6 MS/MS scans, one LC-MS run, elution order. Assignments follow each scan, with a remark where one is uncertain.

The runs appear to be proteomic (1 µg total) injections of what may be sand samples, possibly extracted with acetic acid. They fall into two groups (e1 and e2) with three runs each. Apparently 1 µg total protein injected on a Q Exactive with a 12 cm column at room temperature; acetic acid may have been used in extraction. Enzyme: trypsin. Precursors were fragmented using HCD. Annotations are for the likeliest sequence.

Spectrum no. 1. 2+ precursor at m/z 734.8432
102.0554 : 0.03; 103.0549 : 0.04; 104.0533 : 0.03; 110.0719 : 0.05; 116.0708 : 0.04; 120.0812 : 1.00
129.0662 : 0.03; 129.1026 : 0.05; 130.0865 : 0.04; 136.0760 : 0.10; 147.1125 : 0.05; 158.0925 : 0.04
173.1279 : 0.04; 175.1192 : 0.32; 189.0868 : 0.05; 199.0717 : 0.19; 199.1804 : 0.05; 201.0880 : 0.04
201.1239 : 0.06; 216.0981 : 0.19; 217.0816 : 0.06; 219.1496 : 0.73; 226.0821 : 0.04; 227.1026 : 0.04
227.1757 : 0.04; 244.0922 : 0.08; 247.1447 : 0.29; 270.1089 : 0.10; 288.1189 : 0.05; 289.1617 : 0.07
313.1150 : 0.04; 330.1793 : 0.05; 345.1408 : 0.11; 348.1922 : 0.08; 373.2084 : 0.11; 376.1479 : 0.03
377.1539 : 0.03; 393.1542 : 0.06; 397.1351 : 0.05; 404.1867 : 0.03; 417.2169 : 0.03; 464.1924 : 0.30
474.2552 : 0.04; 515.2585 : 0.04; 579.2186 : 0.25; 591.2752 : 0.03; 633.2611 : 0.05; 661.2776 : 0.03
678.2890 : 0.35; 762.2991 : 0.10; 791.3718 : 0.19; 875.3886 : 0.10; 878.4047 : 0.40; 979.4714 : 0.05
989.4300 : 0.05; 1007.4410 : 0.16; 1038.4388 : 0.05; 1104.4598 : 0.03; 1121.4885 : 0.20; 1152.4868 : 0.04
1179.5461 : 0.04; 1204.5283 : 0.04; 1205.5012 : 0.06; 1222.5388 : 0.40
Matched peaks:
immonium E	102.0554
immonium F	120.0812
y_1-NH3	158.0925
int. VT-CO	173.1279
y_1	175.1192
int. ES-CO	189.0868
int. ES-H2O	199.0717
int. VT	201.1239
int. TN	216.0981
int. ES	217.0816
a_2	219.1496
int. NE-H2O	226.0821
int. NE	244.0922
b_2	247.1447
b_3-H2O	330.1793
int. TNE	345.1408
b_3	348.1922
y_3	393.1542
y_4	464.1924
y_5	579.2186
b_5	591.2752
b_6-NH3	661.2776
y_6	678.2890
y_7	791.3718
y_8	878.4047
y_9-H2O	989.4300
y_9	1007.4410
y_10-NH3	1104.4598
y_10	1121.4885
b_11	1179.5461
y_11-H2O	1204.5283
y_11-NH3	1205.5012
y_11	1222.5388
ID: FVTNESLVDACDR
Estimated probability: 0.99
Alternatives: none
Intensity explained: 79%

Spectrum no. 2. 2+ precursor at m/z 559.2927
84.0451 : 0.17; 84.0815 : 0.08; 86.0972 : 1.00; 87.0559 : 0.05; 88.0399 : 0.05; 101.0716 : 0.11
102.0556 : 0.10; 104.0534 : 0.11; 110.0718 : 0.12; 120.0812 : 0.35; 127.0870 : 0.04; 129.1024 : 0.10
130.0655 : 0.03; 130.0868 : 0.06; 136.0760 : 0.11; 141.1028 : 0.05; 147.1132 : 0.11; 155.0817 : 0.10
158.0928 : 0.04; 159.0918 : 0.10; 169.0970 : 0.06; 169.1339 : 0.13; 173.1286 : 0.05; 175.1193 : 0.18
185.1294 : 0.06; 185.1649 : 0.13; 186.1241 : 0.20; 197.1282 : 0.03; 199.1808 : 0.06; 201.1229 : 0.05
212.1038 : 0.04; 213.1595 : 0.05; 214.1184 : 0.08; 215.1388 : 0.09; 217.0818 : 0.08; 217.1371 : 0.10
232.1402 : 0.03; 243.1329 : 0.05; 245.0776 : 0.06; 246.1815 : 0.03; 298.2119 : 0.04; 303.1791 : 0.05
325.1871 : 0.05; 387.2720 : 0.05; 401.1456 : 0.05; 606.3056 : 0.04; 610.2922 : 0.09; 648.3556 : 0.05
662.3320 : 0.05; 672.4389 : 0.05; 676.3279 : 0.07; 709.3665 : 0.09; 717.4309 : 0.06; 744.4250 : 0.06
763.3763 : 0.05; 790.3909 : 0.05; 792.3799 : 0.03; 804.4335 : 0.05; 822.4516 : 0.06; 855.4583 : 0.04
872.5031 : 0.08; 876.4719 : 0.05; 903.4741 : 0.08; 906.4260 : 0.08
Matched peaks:
immonium K-NH3	84.0815
immonium L/I	86.0972
immonium N	87.0559
immonium D	88.0399
immonium M	104.0534
immonium F	120.0812
a_2	127.0870
y_1-H2O	129.1024
y_1-NH3	130.0868
y_1	147.1132
b_2	155.0817
y_2	246.1815
int. PNI	325.1871
b_4	401.1456
y_6	717.4309
ID: PGMDPNIFVK
Estimated probability: 0.35
Alternatives: none

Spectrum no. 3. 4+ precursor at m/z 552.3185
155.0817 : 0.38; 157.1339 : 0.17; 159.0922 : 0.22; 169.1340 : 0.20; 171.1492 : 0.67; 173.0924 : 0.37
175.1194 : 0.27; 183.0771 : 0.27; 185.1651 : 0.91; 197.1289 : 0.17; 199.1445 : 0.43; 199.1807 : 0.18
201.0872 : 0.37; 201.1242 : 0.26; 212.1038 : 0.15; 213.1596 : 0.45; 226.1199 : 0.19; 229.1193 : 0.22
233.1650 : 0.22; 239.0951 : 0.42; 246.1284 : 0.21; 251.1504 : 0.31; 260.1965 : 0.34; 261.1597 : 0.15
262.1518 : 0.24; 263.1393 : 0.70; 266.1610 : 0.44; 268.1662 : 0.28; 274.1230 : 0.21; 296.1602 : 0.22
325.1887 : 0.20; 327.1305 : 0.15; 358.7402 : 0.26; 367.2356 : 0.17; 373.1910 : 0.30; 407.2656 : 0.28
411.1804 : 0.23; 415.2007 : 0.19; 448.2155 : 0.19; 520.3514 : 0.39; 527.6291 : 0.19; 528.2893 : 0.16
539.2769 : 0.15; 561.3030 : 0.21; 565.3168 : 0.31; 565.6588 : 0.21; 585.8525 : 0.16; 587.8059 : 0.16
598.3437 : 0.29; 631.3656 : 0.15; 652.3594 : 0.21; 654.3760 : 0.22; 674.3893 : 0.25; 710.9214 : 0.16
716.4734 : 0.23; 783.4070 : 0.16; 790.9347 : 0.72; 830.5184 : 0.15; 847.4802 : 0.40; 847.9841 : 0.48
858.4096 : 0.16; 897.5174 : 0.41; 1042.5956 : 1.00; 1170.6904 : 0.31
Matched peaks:
a_2	173.0924
b_2-H2O	183.0771
b_2	201.0872
y_2	260.1965
b_3-H2O	296.1602
int. PDN	327.1305
y_6++	358.7402
int. VLC(cam)	373.1910
y_3	407.2656
int. C(cam)IH	411.1804
y_4	520.3514
y_13+++	527.6291
int. C(cam)IHK	539.2769
y_14+++	565.3168
y_10++	585.8525
y_15+++	598.3437
y_16+++	631.3656
y_11++	654.3760
y_12++	710.9214
y_6	716.4734
y_13++	790.9347
y_7	830.5184
y_14++	847.4802
y_14++ isotope	847.9841
y_9	1042.5956
y_10	1170.6904
ID: EAIVVLC(cam)IHKPDNPVLFLK picked at isotope +1
Estimated probability: 0.99
Alternatives: none
Intensity explained: 43%

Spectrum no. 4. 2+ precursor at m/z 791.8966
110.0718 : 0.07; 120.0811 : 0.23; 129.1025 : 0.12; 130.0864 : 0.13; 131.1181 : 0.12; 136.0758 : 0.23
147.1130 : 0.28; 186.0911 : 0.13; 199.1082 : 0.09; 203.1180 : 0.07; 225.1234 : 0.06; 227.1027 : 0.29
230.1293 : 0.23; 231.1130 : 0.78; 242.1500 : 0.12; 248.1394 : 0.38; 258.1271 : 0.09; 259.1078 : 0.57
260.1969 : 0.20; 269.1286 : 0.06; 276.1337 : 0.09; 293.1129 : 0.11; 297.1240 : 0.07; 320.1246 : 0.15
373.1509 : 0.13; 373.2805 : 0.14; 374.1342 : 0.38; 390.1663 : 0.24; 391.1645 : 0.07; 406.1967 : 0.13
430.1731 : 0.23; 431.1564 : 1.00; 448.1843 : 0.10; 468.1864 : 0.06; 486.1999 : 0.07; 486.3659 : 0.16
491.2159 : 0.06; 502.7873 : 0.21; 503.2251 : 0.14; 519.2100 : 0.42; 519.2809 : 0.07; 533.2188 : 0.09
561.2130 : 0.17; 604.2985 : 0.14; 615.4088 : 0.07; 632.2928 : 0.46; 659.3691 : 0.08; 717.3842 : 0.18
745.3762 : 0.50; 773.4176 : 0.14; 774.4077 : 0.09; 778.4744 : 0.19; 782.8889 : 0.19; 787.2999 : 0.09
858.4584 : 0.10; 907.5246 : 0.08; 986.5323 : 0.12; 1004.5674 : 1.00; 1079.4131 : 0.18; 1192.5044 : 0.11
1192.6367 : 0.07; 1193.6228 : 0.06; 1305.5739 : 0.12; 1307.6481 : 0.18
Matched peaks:
immonium F	120.0811
y_1-H2O	129.1025
y_1-NH3	130.0864
immonium Y	136.0758
y_1	147.1130
int. PE-CO	199.1082
int. PE	227.1027
a_2	248.1394
b_2-H2O	258.1271
b_2-NH3	259.1078
y_2	260.1969
b_2	276.1337
int. EY	293.1129
int. FN(deam)G	320.1246
b_3-H2O	373.1509
y_3	373.2805
b_3-NH3	374.1342
int. PEY	390.1663
b_3	391.1645
int. YEL	406.1967
b_4-H2O	430.1731
b_4-NH3	431.1564
b_4	448.1843
y_4	486.3659
y_8++	502.7873
int. PEYE	519.2100
int. YELL	519.2809
b_5-H2O	561.2130
y_5	615.4088
int. PEYEL	632.2928
int. PEYELL	745.3762
y_6	778.4744
precursor-H2O++	782.8889
b_7-H2O	787.2999
y_7	907.5246
y_8	1004.5674
b_9-H2O	1079.4131
b_10-H2O	1192.5044
y_10	1192.6367
b_11-H2O	1305.5739
y_11	1307.6481
ID: QFN(deam)GMPEYELLIK
Estimated probability: 0.99
Alternatives: none
Intensity explained: 76%

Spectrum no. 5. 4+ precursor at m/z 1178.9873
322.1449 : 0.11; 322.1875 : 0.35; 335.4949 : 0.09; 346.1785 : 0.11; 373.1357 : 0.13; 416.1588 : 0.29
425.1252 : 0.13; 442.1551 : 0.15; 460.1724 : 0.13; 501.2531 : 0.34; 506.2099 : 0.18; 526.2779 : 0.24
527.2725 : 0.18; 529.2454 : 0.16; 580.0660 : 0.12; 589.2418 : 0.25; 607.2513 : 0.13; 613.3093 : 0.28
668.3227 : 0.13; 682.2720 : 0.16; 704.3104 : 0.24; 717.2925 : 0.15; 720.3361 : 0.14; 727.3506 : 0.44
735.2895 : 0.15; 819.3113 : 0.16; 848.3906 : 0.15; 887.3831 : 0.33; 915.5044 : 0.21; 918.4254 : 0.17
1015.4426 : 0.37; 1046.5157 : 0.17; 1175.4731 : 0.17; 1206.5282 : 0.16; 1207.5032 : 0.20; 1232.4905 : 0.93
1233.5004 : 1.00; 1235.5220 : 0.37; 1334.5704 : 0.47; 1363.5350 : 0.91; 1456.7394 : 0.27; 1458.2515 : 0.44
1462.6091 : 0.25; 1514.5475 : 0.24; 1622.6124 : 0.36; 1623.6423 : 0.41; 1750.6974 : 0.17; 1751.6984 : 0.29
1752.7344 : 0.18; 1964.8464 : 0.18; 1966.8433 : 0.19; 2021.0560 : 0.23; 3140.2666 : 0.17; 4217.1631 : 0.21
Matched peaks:
y_2	322.1875
int. PTF	346.1785
b_3	373.1357
int. PTC(cam)G	416.1588
b_4-H2O	442.1551
b_4	460.1724
int. LQC(cam)V	501.2531
int. PTFC(cam)	506.2099
y_4	526.2779
int. PTC(cam)GL	529.2454
int. PTFC(cam)T	607.2513
y_5	613.3093
y_11++	682.2720
int. PTPTFC(cam)	704.3104
b_6-H2O	717.2925
int. PTFC(cam)TL	720.3361
y_6	727.3506
b_6	735.2895
b_7-NH3	819.3113
y_7	887.3831
y_8	1015.4426
y_9	1175.4731
y_10	1232.4905
y_10 isotope	1233.5004
y_20++	1235.5220
y_22++	1334.5704
y_11	1363.5350
y_12	1462.6091
b_13	1514.5475
y_13	1622.6124
y_14	1750.6974
y_14 isotope	1751.6984
y_16	1964.8464
ID: ENESFQTC(cam)GTAC(cam)EPTC(cam)GLPTPTFC(cam)TLQC(cam)VMGC(cam)QC(cam)NSGFFR picked at isotope +3
Estimated probability: 0.90
Alternatives: none
Intensity explained: 71%

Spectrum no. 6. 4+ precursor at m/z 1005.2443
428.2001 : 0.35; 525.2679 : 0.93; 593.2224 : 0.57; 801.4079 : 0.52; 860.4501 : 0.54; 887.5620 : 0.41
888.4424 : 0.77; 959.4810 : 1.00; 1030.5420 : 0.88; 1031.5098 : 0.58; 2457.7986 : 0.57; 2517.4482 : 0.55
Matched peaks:
y_4	525.2679
b_5	593.2224
y_6	801.4079
y_7	888.4424
y_8	959.4810
ID: DDFNTLAAQNPGFQVWVTGHSLGGAMASLAASYITYNK picked at isotope +2
Estimated probability: 0.55
Alternatives: none